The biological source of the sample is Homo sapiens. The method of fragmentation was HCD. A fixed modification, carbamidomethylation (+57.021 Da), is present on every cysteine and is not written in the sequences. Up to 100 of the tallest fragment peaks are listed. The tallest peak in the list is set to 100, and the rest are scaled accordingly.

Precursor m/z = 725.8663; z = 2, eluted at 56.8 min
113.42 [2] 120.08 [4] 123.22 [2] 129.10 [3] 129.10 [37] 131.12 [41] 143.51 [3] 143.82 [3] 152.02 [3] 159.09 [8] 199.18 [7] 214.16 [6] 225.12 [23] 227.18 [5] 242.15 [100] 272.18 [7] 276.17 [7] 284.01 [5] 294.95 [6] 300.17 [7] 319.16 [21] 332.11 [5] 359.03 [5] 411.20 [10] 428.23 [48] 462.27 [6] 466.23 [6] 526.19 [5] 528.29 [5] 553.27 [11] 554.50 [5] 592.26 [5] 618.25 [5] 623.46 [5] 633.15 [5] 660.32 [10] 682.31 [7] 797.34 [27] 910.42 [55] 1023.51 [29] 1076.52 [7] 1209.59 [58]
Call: LQWLLDESFKGD
Match confidence: high
Could also be: none close
Molecular formula: C67H99N15O21; Calculated mass: 1449.7140 Da; Precursor mass error: +2.8 ppm; Explained intensity: 75%; Cleavages seen: 8 of 11; From protein: Endoplasmic reticulum aminopeptidase 1 (ERAP1, Q9NZ08); Protein positions: 814-825; Measured neutral mass: 1449.718 Da
What each peak is: 120.08 -> Imm-F | 159.09 -> Imm-W | 199.18 -> int(LL-CO) | 214.16 -> a2 | 225.12 -> b2-NH3 | 227.18 -> int(LL) | 242.15 -> b2 | 272.18 -> int(WL-CO) | 276.17 -> int(FK) | 300.17 -> int(WL) | 319.16 -> y3 | 332.11 -> int(DES) | 411.20 -> b3-NH3 | 428.23 -> b3 | 466.23 -> y4 | 553.27 -> y5 | 660.32 -> y11-H2O^2+ | 682.31 -> y6 | 797.34 -> y7 | 910.42 -> y8 | 1023.51 -> y9 | 1209.59 -> y10